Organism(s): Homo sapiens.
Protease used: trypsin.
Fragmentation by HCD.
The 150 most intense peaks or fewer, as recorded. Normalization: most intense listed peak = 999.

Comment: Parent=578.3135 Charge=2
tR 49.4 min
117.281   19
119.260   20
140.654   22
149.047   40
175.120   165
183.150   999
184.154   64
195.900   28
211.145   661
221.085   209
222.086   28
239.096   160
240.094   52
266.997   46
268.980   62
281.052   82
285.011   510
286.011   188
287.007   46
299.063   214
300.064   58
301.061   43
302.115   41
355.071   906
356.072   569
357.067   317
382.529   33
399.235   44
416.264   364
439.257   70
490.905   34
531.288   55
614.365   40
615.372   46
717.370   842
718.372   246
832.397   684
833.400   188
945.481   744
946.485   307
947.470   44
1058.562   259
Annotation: 175.120 y1, 416.264 y3, 531.288 y4, 717.370 y5, 832.397 y6, 945.481 y7, 1058.562 y8, 211.145 b2, 439.257 b4, 399.235 y3-NH3, 183.150 a2, 302.115 int(DW), 184.154 a2 13C, 718.372 y5 13C, 833.400 y6 13C, 946.485 y7 13C
Possible peptides:
1. PLIDWDQIR: almost certain
Modifications: none
Calculated mass: 1154.6084 Da
Precursor error: +3.5 ppm
Backbone bonds with an ion: 7 of 8
Order not shown by the fragments: Q7-I8